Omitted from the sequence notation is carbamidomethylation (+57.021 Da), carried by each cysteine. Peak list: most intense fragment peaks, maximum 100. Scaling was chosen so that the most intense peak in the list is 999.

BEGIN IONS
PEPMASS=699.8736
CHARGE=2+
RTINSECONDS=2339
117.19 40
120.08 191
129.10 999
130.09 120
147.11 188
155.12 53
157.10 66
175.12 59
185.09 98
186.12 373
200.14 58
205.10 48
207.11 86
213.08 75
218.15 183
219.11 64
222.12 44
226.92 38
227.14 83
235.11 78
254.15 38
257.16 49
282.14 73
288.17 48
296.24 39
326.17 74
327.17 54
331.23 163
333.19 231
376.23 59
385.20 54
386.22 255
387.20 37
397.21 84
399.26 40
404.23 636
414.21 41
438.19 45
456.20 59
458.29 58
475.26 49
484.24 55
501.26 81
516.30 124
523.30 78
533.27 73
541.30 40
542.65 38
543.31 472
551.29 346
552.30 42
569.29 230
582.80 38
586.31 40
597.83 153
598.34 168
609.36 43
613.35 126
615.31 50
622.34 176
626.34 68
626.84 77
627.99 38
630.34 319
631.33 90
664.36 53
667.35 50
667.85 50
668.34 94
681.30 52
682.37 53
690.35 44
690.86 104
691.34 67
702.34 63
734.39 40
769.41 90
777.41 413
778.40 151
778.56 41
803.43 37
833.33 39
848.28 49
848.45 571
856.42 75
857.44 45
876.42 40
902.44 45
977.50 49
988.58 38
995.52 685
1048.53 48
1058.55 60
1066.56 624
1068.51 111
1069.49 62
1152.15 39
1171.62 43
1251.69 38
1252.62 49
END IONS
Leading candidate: FGKAFAFSPDLAK
Confidence in the match: 0.99
Modified residues: none; Formula: C68H99N15O17; Mass error: -1.2 ppm; Stretches of unproven order: P9-D10
What each peak is: immonium F at 120.08, y1-H2O at 129.10, y1-NH3 at 130.09, y1 at 147.11, int(SP-CO) at 157.10, int(SP) at 185.09, int(GK) at 186.12, y2-H2O at 200.14, b2 at 205.10, y2 at 218.15, int(AF) at 219.11, int(FS) at 235.11, int(GKA) at 257.16, int(PDL) at 326.17, y3 at 331.23, b3 at 333.19, a4 at 376.23, b7 2+ at 385.20, b4-H2O at 386.22, b4-NH3 at 387.20, int(PDLA) at 397.21, b4 at 404.23, a5 at 523.30, y5 at 543.31, b5 at 551.29, b11-NH3 2+ at 582.80, y11 2+ at 597.83, b6 at 622.34, y12 2+ at 626.34, y12 2+ isotope at 626.84, y6 at 630.34, p-H2O 2+ at 690.86, b7 at 769.41, y7 at 777.41, y8 at 848.45, b8 at 856.42, y9-H2O at 977.50, y9 at 995.52, y10 at 1066.56, b10 at 1068.51

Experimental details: Note that fragmentation was by HCD. Sample: chemically synthesised peptides.